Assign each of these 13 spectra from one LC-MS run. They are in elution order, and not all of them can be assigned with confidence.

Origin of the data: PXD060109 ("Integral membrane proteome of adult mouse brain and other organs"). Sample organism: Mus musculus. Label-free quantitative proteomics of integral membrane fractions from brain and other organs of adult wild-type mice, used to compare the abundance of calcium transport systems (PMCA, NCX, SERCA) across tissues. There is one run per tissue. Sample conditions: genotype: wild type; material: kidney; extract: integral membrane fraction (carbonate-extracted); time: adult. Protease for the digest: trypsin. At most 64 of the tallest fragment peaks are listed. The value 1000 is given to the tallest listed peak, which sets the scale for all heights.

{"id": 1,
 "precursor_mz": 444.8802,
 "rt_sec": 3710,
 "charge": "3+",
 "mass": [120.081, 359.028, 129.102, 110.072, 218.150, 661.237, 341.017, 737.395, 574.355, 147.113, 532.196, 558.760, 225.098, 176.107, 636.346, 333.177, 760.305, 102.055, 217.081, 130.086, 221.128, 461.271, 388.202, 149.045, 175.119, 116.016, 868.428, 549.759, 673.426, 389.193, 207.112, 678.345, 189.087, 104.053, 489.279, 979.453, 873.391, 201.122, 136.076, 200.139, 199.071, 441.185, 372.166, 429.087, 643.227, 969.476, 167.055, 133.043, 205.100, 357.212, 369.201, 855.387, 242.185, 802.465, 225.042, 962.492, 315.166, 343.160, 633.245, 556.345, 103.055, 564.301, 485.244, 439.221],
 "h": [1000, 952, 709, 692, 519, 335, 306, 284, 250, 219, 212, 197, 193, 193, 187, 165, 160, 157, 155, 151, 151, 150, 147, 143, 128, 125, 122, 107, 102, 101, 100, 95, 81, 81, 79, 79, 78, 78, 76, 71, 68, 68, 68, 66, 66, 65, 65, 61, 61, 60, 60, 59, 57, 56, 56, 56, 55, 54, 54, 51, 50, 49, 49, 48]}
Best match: FTDTMTFK[Carbamidomethyl]ER
Probability correct: 0.60
Runners-up: FTDTMTFKE[Carbamidomethyl]R - 0.15
Positional isomers that this scan does not fully resolve.
Assignments for the first candidate:
ion	m/z
y(1)	175.119
y(3)	489.279
y(4)	636.346
y(5)	737.395
y(5)^2	369.201
y(6)	868.428
y(7)	969.476
y(7)^2	485.244
a(2)	221.128
imm E	102.055
imm M	104.053
imm F	120.081

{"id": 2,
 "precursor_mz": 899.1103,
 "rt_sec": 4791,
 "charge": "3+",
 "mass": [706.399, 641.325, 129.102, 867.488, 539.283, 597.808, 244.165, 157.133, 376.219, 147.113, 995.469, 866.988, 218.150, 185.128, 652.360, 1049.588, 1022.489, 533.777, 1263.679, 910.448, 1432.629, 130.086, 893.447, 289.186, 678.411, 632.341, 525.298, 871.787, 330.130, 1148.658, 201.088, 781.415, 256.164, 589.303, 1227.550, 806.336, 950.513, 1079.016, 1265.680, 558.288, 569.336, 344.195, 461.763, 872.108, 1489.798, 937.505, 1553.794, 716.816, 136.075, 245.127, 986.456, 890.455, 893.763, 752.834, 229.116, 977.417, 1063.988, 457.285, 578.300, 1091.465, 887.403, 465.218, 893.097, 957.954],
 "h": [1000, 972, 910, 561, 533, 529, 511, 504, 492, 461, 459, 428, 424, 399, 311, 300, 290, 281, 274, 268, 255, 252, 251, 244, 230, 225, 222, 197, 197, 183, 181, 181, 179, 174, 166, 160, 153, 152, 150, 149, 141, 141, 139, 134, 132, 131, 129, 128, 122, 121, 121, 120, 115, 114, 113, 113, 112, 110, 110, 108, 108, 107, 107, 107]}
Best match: KLGAQAHPFVVDC[Trioxidation]SQREEIYSAAK
Probability correct: 0.90
Runners-up: none
Molecular formula: C116H183N33O39S | Calculated monoisotopic mass: 2694.3072 Da | Matched intensity: 67% | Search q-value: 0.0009 | Species: Mus musculus | Order not shown by the fragments: K1-L2, G3-A6, P8-F9
Assignments:
ion	m/z
y(1)	147.113
y(2)	218.150
y(3)	289.186
y(4)	376.219
y(5)	539.283
y(6)	652.360
y(7)	781.415
y(8)	910.448
y(9)^2	533.777
y(10)^2	597.808
y(11)^2	641.325
y(12)	1432.629
y(12)^2	716.816
y(17)^2	995.469
y(18)^2	1063.988
y(22)^2	1227.550
b(6)	569.336
b(7)	706.399
b(9)	950.513
b(10)	1049.588
b(10)^2	525.298
b(11)	1148.658
b(12)	1263.679
b(12)^2	632.341
b(16)^2	893.447
b(17)^2	957.954
b(18)^2	1022.489
b(19)^2	1079.016
y(1)-18	129.102
y(1)-17	130.086
y(10)-17^2	589.303
y(17)-18^2	986.456
p-18^3	893.097
internal PF	245.127
internal PFV	344.195
internal PFVVD	558.288
imm Y	136.075

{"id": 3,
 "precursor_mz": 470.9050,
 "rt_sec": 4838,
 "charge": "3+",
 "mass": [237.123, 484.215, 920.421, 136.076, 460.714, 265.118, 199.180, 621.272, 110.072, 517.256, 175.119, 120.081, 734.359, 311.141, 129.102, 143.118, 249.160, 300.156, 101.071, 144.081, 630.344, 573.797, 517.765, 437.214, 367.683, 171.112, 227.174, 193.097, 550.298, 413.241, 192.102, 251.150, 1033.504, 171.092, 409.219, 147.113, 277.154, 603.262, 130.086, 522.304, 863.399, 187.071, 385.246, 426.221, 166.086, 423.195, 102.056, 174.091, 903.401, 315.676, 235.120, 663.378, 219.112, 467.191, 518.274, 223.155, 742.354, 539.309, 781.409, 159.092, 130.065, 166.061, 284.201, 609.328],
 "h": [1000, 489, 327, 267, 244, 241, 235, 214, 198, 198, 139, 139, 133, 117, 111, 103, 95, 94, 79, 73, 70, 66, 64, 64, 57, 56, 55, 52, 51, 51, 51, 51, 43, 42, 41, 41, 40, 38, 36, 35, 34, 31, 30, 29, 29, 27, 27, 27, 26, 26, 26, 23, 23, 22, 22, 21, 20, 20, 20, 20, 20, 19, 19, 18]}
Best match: TYIIGELHPD[Dehydrated]DR
Probability correct: 0.45
Runners-up: TYIIGELHPDD[Dehydrated]R - 0.45
Positional isomers that this scan does not fully resolve.
Species: Mus musculus
Assignments for the first candidate:
ion	m/z
y(1)	175.119
y(4)	484.215
y(5)	621.272
y(5)^2	311.141
y(6)	734.359
y(6)^2	367.683
y(7)	863.399
y(8)	920.421
y(8)^2	460.714
y(9)	1033.504
y(9)^2	517.256
y(10)^2	573.797
b(2)	265.118
y(4)-17	467.191
y(5)-18	603.262
y(7)-18^2	423.195
y(8)-17	903.401
a(2)	237.123
internal IG-28	143.118
internal IG	171.112
internal GE	187.071
internal II-28	199.180
internal LH-28	223.155
internal II	227.174
internal HP	235.120
internal YI-28	249.160
internal LH	251.150
internal YI	277.154
internal IGE	300.156
internal IIGE	413.241
internal GELH	437.214
imm E	102.056
imm H	110.072
imm Y	136.076

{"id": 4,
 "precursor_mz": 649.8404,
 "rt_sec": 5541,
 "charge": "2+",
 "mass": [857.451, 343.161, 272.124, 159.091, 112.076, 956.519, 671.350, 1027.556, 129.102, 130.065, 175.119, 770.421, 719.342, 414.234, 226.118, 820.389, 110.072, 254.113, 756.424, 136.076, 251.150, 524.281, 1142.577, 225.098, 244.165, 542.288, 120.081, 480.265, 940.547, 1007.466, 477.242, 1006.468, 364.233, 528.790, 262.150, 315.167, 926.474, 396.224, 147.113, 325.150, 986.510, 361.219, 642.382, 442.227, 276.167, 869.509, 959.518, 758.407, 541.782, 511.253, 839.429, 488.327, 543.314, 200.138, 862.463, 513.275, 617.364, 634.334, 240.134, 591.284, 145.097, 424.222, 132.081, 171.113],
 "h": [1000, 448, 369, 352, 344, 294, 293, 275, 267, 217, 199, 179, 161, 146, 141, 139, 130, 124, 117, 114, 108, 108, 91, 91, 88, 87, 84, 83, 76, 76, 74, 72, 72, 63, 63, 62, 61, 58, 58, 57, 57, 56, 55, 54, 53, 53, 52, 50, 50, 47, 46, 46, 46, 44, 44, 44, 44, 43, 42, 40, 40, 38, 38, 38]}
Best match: K[Formyl]DAVSVFYVSR
Probability correct: 0.65
Runners-up: [Formyl]-KDAVSVFYVSR - 0.25
Positional isomers that this scan does not fully resolve.
Species: Mus musculus
Assignments for the first candidate:
ion	m/z
y(1)	175.119
y(2)	262.150
y(3)	361.219
y(4)	524.281
y(5)	671.350
y(6)	770.421
y(7)	857.451
y(8)	956.519
y(9)	1027.556
y(10)	1142.577
b(2)	272.124
b(3)	343.161
b(4)	442.227
b(2)-18	254.113
b(3)-18	325.150
b(4)-18	424.222
b(5)-18	511.253
a(1)	129.102
a(3)	315.167
a(4)	414.234
internal AV	171.113
imm F	120.081
imm Y	136.076

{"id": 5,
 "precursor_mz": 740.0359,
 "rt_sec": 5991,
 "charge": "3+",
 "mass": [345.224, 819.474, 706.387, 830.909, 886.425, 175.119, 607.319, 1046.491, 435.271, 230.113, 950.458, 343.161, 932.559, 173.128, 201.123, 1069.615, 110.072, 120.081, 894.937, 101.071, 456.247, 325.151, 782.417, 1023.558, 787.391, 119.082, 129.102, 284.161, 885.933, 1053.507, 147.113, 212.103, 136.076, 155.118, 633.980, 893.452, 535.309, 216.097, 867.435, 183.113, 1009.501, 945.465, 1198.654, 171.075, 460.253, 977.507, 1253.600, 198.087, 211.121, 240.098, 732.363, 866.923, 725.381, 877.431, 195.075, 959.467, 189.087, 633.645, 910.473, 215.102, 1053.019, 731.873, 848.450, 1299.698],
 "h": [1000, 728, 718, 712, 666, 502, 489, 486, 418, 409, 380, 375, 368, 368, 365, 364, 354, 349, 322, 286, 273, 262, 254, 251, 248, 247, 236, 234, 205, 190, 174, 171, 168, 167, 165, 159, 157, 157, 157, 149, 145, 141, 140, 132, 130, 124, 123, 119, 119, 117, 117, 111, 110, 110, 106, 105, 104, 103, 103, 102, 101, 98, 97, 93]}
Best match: LSTQQSC[Carbamidomethyl]NTEHLIVFN[Deamidated]GIR
Probability correct: 0.99
Runners-up: none
Molecular formula: C94H152N28O32S | Calculated monoisotopic mass: 2217.0848 Da | Matched intensity: 65% | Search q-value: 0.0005 | Species: Mus musculus | Order not shown by the fragments: T3-Q4, C7-N8, G17-I18
Assignments:
ion	m/z
y(1)	175.119
y(3)	345.224
y(4)	460.253
y(5)	607.319
y(6)	706.387
y(7)	819.474
y(8)	932.559
y(9)	1069.615
y(9)^2	535.309
y(10)	1198.654
y(11)	1299.698
y(13)^2	787.391
y(14)^2	830.909
y(15)^2	894.937
y(17)^2	1009.501
y(18)^2	1053.019
b(2)	201.123
y(15)-18^2	885.933
y(15)-17^2	886.425
y(16)-17^2	950.458
b(2)-18	183.113
b(3)-18	284.161
a(2)	173.128
internal ST-18	171.075
internal ST	189.087
internal QS-18	198.087
internal TQ-18	212.103
internal QS	216.097
internal TQ	230.113
imm Q	101.071
imm H	110.072
imm F	120.081

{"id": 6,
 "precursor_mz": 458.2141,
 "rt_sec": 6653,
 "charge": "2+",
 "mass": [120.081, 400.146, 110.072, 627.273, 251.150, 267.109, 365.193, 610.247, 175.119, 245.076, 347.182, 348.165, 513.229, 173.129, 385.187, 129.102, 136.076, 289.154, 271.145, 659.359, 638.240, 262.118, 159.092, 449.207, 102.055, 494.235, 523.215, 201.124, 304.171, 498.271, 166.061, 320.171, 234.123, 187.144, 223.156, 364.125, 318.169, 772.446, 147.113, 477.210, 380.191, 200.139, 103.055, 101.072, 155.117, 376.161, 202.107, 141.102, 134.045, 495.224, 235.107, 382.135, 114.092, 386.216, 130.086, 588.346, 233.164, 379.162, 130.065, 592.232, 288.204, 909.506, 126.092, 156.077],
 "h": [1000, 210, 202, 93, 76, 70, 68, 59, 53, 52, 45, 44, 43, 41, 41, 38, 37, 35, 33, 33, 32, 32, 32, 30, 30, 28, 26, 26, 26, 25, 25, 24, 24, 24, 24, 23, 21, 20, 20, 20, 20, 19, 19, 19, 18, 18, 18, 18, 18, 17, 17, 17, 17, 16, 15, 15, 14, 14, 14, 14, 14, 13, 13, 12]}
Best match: [Formyl]-LFNIHED
Probability correct: 0.85
Runners-up: none
Molecular formula: C41H58N10O14 | Calculated monoisotopic mass: 914.4134 Da | Matched intensity: 72% | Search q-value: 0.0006 | Order not shown by the fragments: L1-F2, H5-E6
Assignments:
ion	m/z
y(1)	134.045
y(3)	400.146
y(4)	513.229
y(5)	627.273
b(2)	289.154
y(2)-18	245.076
y(3)-18	382.135
y(4)-18	495.224
y(5)-17	610.247
y(6)-17^2	379.162
b(2)-18	271.145
b(3)-18	385.187
b(4)-18	498.271
b(5)-18^2	318.169
a(1)	114.092
p-18^2	449.207
internal IH-28	223.156
internal FN-28	234.123
internal IH	251.150
internal FN	262.118
internal HE	267.109
internal NIH	365.193
internal IHE	380.191
internal NIHE	494.235
imm E	102.055
imm H	110.072
imm F	120.081

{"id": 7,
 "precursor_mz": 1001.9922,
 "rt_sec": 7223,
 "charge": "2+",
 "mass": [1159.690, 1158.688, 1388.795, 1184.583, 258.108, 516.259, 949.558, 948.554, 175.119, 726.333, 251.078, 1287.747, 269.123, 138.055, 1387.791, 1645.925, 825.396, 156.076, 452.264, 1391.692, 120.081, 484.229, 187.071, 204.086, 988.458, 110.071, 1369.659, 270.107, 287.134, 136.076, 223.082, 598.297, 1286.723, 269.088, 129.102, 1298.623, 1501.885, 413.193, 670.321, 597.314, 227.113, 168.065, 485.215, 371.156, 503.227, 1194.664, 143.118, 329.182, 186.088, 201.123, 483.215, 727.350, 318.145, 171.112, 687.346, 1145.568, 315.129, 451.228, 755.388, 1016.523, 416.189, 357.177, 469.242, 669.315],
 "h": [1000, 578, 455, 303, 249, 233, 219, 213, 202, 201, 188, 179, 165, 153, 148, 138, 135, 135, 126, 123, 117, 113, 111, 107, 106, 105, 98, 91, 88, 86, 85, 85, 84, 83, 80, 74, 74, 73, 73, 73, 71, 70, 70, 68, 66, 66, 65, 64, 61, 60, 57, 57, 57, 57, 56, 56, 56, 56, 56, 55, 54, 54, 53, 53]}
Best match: NATFSIANPVYVGNAAWAH
Probability correct: 0.99
Runners-up: none
Molecular formula: C92H131N25O26 | Calculated monoisotopic mass: 2001.9697 Da | Matched intensity: 27% | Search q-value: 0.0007 | Peptide ends: one end was not made by the enzyme | Order not shown by the fragments: N1-A2, F4-I6, P9-V10, N14-A15
Assignments:
ion	m/z
y(1)	156.076
y(2)	227.113
y(3)	413.193
y(4)	484.229
y(6)	669.315
y(7)	726.333
y(8)	825.396
y(9)	988.458
y(11)	1184.583
y(12)	1298.623
y(13)	1369.659
b(2)	186.088
b(3)	287.134
b(3)-18	269.123
b(3)-17	270.107
b(4)-18	416.189
b(5)-18	503.227
b(7)-18	687.346
imm H	110.071
imm F	120.081
imm Y	136.076

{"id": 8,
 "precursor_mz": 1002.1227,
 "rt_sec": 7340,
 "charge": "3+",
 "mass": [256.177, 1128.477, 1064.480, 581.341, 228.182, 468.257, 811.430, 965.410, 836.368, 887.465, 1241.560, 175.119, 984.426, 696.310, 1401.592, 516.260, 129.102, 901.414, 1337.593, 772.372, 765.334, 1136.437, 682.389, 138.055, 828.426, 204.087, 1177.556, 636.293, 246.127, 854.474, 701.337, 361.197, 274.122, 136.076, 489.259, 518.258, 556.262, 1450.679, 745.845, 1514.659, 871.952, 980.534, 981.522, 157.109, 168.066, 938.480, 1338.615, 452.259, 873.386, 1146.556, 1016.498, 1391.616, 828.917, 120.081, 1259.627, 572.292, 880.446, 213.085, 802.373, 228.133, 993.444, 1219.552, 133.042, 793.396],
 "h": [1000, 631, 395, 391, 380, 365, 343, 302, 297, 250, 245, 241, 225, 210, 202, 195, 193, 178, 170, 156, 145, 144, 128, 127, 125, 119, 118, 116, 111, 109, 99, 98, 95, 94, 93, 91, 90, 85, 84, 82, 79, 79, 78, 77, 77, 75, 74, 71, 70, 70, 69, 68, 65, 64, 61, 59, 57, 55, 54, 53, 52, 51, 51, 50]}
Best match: RVPDITEC[Trioxidation]KEGDVLC[Carbamidomethyl]IYEAEM[Oxidation]QWR
Probability correct: 0.85
Runners-up: none
Molecular formula: C126H198N34O45S3 | Calculated monoisotopic mass: 3003.3412 Da | Matched intensity: 73% | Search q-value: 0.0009 | Species: Mus musculus | Order not shown by the fragments: R1-V2, P3-D4, C8-E10, G11-D12
Assignments:
ion	m/z
y(1)	175.119
y(2)	361.197
y(3)	489.259
y(4)	636.293
y(5)	765.334
y(6)	836.368
y(7)	965.410
y(8)	1128.477
y(9)	1241.560
y(10)	1401.592
b(2)	256.177
b(4)	468.257
b(5)	581.341
b(6)	682.389
b(7)	811.430
b(10)	1219.552
b(12)	1391.616
b(12)^2	696.310
b(13)^2	745.845
y(1)-18	157.109
y(4)-64	572.292
y(5)-64	701.337
y(6)-64	772.372
y(7)-64	901.414
y(8)-64	1064.480
y(9)-64	1177.556
y(10)-64	1337.593
y(11)-64	1450.679
b(2)-17^2	120.081
b(15)-18^2	873.386
a(2)	228.182
internal PD	213.085
internal LC[Carbamidomethyl]-28	246.127
internal LC[Carbamidomethyl]	274.122
internal PDITE	556.262
imm C(cam)	133.042
imm Y	136.076

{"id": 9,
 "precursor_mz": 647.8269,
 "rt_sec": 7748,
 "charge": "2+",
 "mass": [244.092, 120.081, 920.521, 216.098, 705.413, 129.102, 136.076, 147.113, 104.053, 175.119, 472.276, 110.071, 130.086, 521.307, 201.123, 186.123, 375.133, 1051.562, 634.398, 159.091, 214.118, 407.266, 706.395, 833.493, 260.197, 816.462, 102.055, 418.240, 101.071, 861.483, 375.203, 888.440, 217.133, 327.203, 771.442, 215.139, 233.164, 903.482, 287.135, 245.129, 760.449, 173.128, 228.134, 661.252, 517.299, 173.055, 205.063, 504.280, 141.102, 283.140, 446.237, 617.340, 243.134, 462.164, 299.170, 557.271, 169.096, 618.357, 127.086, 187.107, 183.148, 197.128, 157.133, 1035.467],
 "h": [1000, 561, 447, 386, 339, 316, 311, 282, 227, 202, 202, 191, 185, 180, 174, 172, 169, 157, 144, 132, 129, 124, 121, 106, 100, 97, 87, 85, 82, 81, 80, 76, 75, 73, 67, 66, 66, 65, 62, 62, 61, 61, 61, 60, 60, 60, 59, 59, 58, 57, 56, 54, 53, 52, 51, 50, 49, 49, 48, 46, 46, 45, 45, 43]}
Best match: [Formyl]-SGAMSQALNFIK
Probability correct: 0.90
Runners-up: none
Molecular formula: C56H91N15O18S | Calculated monoisotopic mass: 1293.6387 Da | Matched intensity: 59% | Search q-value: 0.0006 | Species: Mus musculus | Order not shown by the fragments: S1-G2, Q6-A7
Assignments:
ion	m/z
y(1)	147.113
y(2)	260.197
y(3)	407.266
y(4)	521.307
y(5)	634.398
y(7)	833.493
y(8)	920.521
y(9)	1051.562
b(2)	173.055
b(3)	244.092
b(4)	375.133
b(5)	462.164
b(7)	661.252
b(10)	1035.467
y(1)-18	129.102
y(1)-17	130.086
y(4)-17	504.280
y(7)-17	816.462
y(8)-17	903.482
a(3)	216.098
internal LN	228.134
internal SQA	287.135
internal ALN	299.170
internal LNF	375.203
internal ALNF	446.237
imm Q	101.071
imm M	104.053
imm F	120.081

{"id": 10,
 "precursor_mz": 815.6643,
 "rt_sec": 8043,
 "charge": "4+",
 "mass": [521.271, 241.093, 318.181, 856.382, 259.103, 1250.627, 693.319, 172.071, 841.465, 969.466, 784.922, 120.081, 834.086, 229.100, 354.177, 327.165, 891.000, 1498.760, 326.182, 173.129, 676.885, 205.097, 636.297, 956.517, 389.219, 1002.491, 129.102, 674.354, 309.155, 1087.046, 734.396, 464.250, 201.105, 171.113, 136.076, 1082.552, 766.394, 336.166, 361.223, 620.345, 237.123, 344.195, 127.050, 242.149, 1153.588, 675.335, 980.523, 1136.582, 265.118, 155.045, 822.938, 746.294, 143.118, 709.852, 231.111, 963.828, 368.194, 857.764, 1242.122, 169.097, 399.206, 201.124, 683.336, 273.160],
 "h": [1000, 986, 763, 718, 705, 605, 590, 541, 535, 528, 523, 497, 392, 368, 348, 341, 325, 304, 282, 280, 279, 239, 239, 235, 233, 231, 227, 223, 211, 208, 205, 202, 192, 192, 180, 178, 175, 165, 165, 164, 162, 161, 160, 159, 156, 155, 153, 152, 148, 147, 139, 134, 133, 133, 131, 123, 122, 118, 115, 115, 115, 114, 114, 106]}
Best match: GNSIFGLAPMVSDTDKKPFTAILYGN[Deamidated]GPGYK
Probability correct: 0.99
Runners-up: none
Molecular formula: C149H227N35O45S | Calculated monoisotopic mass: 3258.6271 Da | Matched intensity: 67% | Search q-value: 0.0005 | Order not shown by the fragments: G1-N2, I4-L7, P9-M10, S12-K17, P18-T20, P28-K31
Assignments:
ion	m/z
y(4)	464.250
y(5)	521.271
y(6)	636.297
y(7)	693.319
y(8)	856.382
y(9)	969.466
y(10)	1082.552
y(11)	1153.588
y(14)	1498.760
y(20)^2	1087.046
y(21)^2	1136.582
y(23)^2	1250.627
y(23)^3	834.086
y(24)^3	857.764
b(2)	172.071
b(3)	259.103
y(1)-18	129.102
b(2)-17	155.045
b(3)-18	241.093
b(4)-18	354.177
a(3)	231.111
internal GL-28	143.118
internal AP	169.097
internal GL	171.113
internal SI-28	173.129
internal PM-28	201.105
internal SI	201.124
internal FG	205.097
internal PM	229.100
internal GLA	242.149
internal IFG	318.181
internal FGLA	389.219
internal APMV	399.206
imm F	120.081
imm Y	136.076

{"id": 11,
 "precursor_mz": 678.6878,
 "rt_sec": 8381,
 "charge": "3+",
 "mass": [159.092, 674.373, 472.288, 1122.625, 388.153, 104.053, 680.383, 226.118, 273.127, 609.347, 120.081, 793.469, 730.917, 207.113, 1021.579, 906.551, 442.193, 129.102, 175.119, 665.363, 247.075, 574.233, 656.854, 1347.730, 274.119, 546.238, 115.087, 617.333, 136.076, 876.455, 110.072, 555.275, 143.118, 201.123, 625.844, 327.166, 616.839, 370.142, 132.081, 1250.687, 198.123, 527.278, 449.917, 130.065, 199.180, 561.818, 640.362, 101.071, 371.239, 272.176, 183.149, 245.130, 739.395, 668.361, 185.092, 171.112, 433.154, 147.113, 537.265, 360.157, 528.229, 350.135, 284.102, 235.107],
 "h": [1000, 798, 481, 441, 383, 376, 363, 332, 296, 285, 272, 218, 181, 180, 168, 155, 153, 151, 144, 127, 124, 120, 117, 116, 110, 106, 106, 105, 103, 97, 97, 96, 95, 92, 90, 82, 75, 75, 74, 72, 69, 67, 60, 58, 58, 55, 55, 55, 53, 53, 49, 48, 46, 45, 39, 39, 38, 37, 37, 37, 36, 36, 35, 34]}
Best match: [Formyl]-IMDWLPQTDLLAHPSIR
Probability correct: 0.85
Runners-up: none
Molecular formula: C92H144N24O26S | Calculated monoisotopic mass: 2033.0404 Da | Matched intensity: 79% | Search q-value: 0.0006 | Species: Mus musculus | Order not shown by the fragments: I1-M2, P14-I16
Assignments:
ion	m/z
y(1)	175.119
y(4)	472.288
y(5)	609.347
y(6)	680.383
y(7)	793.469
y(8)	906.551
y(9)	1021.579
y(10)	1122.625
y(10)^2	561.818
y(11)	1250.687
y(11)^2	625.844
y(12)	1347.730
y(12)^2	674.373
y(13)^2	730.917
b(2)	273.127
b(3)	388.153
b(4)	574.233
y(11)-18^2	616.839
y(11)-17^2	617.333
y(12)-18^2	665.363
b(3)-18	370.142
a(2)	245.130
a(3)	360.157
a(4)	546.238
internal PS	185.092
internal PQ-28	198.123
internal SI	201.123
internal PQ	226.118
internal MD	247.075
internal PQT	327.166
internal MDW	433.154
internal PQTD	442.193
internal PQTDL	555.275
internal PQTDLL	668.361
imm Q	101.071
imm M	104.053
imm H	110.072
imm W	159.092

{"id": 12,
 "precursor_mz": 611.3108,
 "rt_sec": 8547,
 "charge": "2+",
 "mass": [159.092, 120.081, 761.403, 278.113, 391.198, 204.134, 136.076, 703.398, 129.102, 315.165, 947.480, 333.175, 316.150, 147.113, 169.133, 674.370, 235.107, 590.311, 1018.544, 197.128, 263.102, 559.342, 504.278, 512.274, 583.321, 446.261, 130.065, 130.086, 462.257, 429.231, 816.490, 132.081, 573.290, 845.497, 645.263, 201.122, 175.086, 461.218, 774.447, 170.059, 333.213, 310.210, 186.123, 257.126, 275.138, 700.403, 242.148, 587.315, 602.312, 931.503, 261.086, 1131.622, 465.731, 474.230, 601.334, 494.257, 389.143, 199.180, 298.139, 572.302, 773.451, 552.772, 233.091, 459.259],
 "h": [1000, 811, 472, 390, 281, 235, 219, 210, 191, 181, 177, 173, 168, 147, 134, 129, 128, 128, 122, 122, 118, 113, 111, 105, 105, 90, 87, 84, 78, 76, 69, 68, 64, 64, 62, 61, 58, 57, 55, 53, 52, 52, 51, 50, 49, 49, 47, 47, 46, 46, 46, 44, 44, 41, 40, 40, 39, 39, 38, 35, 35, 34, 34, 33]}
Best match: [Formyl]-VFWSDLLEGK
Probability correct: 0.90
Runners-up: none
Molecular formula: C58H84N12O17 | Calculated monoisotopic mass: 1220.6077 Da | Matched intensity: 55% | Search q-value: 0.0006 | Species: Mus musculus | Order not shown by the fragments: V1-F2
Assignments:
ion	m/z
y(1)	147.113
y(2)	204.134
y(3)	333.175
y(4)	446.261
y(5)	559.342
y(6)	674.370
y(7)	761.403
y(8)	947.480
b(2)	275.138
b(3)	461.218
y(1)-18	129.102
y(1)-17	130.086
y(2)-18	186.123
y(3)-18	315.165
y(3)-17	316.150
y(4)-17	429.231
y(8)-17^2	465.731
b(2)-18	257.126
b(5)-18	645.263
internal WSD	389.143
imm F	120.081
imm W	159.092

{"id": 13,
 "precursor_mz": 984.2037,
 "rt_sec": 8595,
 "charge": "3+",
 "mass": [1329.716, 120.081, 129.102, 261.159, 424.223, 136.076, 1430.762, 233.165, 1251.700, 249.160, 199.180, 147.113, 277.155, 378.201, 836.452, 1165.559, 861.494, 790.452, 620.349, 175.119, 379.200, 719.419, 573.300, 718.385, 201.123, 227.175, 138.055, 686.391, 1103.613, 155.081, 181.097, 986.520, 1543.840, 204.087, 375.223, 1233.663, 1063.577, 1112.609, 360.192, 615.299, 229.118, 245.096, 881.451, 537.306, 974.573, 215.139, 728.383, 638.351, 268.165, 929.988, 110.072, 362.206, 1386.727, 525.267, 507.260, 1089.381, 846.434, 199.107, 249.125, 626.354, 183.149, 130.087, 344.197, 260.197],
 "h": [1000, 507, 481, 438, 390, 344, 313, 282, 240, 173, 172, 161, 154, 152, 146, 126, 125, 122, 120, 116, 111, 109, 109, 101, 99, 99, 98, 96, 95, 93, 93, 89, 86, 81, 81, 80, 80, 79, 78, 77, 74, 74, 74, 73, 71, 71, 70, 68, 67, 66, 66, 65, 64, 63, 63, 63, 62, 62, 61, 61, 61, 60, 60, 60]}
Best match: TVEK[Formyl]EILSDINGIMKPGLNAILGPTGGGK
Probability correct: 0.15
Runners-up: [Formyl]-TVEKEILSDINGIMKPGLNAILGPTGGGK - 0.15
Positional isomers that this scan does not fully resolve.
Assignments for the first candidate:
ion	m/z
y(1)	147.113
y(3)	261.159
y(7)	573.300
y(8)	686.391
y(14)	1251.700
y(14)^2	626.354
b(2)	201.123
b(5)	615.299
b(6)	728.383
y(1)-18	129.102
y(1)-17	130.087
y(23)-17^2	1103.613